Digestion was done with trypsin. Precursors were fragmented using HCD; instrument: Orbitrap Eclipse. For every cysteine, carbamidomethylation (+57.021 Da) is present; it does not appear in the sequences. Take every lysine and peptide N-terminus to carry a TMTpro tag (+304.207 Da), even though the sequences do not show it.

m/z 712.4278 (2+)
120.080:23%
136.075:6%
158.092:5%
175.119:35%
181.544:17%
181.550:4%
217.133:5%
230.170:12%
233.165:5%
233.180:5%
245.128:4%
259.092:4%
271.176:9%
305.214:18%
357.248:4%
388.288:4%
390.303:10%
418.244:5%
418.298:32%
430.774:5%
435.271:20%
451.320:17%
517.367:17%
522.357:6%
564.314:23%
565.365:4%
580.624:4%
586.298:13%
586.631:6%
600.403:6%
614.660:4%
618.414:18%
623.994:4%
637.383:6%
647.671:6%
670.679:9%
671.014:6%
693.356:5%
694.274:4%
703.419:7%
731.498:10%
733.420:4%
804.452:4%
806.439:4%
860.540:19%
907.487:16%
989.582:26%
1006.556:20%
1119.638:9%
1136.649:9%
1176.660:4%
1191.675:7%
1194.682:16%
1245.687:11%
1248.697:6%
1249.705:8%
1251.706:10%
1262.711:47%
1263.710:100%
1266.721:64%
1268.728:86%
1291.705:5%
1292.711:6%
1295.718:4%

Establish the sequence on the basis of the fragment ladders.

The neutral mass is 1422.841 Da for the 2+ precursor at m/z 712.4278.

y series (read from the C-terminus; start 19.018, water plus a proton):
y1 175.119: +156.101 = R
y3 435.271: +260.152 = possibly F + L/I
y4 564.314: +129.043 = E
y5 693.356: +129.042 = E
y6 806.439: +113.083 = L/I
y7 907.487: +101.048 = T
y8 1006.556: +99.069 = V
Final y -> MH+: 417.29 = L/I with the terminal +304.21

Take a proton (1.007) as the start and read the b series from the N-terminus:
b1 418.298: +417.291 = L/I with the terminal +304.21
b2 517.367: +99.069 = V
b3 618.414: +101.047 = T
b4 731.498: +113.084 = L/I
b5 860.540: +129.042 = E
b6 989.582: +129.042 = E
b7 1136.649: +147.067 = F
MH+ less water exceeds the last b ion by 269.19, corresponding to possibly L/I + R

The complement of y 175.119 lies 113.09 from b 1136.649: L/I

So the match is LVTLEEFLR, and its mass works out to 1422.841 Da. Note that the steps do not separate L from I.

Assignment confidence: 99%
Fragment ions: y1 +R (175.119), y3 +FL (435.271), y4 +E (564.314), y5 +E (693.356), y6 +L (806.439), y7 +T (907.487), y8 +V (1006.556), b1 +L (418.298), b2 +V (517.367), b3 +T (618.414), b4 +L (731.498), b5 +E (860.540), b6 +E (989.582), b7 +F (1136.649), y1-NH3 (158.092), y2-NH3 (271.176), y3-NH3 (418.244), b3-H2O (600.403), a1 (390.303), p-H2O^2 (703.419), immonium F (120.080), cleaved tag (305.214)